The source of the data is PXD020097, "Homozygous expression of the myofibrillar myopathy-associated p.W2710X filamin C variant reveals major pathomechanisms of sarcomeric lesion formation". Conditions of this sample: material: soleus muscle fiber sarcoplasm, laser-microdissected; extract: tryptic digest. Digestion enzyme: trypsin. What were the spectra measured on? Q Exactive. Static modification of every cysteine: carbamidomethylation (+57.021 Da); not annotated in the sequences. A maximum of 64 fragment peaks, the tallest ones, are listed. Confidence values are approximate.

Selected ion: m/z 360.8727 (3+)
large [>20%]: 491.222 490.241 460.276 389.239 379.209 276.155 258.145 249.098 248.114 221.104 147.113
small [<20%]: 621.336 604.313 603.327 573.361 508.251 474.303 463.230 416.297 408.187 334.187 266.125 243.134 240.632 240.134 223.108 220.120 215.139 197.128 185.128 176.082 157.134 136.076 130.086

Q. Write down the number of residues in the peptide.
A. Its length is 9 residues.

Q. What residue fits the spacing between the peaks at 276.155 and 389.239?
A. The two peaks differ by 113.084; this matches leucine or isoleucine (L/I), residue mass 113.084.

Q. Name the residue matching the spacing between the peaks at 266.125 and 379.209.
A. Here the gap is 113.084, a match for leucine or isoleucine (L/I) with its residue mass of 113.084.

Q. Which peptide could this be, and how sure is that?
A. QHIELALEK (prob. 0.99)

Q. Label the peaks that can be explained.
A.
130.086: y1-17
147.113: y1
157.134: int LA-28
185.128: int LA
215.139: int IE-28
243.134: int IE
248.114: b2-18
249.098: b2-17
258.145: y2-18
266.125: b2
276.155: y2
379.209: b3
389.239: y3
460.276: y4
490.241: b4-18
491.222: b4-17
508.251: b4
573.361: y5
603.327: b5-18
604.313: b5-17
621.336: b5